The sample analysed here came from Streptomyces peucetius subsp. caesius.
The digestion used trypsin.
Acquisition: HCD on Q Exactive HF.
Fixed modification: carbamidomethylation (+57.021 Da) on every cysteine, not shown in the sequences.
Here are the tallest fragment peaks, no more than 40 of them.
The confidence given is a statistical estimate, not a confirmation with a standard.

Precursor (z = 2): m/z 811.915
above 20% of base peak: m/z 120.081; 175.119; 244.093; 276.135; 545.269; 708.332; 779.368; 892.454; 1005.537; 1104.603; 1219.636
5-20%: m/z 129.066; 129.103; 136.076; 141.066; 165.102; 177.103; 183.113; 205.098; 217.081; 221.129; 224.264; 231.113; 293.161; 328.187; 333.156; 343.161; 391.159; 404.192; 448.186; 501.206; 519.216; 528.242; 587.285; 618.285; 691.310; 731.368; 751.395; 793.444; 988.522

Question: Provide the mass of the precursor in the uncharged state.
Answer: Take the m/z, subtract 1.00728, multiply what remains by 2, and you get 1621.815 Da.

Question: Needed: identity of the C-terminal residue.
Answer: Arginine (R).

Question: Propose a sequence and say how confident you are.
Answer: AGFQDVLLAYPSADR
P(correct): 99%
Could also be: none in contention

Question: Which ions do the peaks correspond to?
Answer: imm. F (120.081); b2 (129.066); imm. Y (136.076); y1 (175.119); internal GF-CO (177.103); internal GF (205.098); internal QD (244.093); b3 (276.135); internal DVL (328.187); internal GFQ (333.156); internal QDV (343.161); internal FQD (391.159); b4 (404.192); internal GFQD (448.186); b5-H2O (501.206); b5 (519.216); y5-NH3 (528.242); y5 (545.269); b6 (618.285); y6-NH3 (691.310); y6 (708.332); b7 (731.368); y7 (779.368); y8 (892.454); y9 (1005.537); y10 (1104.603); y11 (1219.636)

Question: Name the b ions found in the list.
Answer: b2, b3, b4, b5, b6 and b7.

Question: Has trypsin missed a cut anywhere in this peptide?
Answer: No missed cleavages.

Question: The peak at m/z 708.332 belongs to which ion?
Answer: Peak at m/z 708.332, assigned y6: the last 6 residues (YPSADR), charge 1+.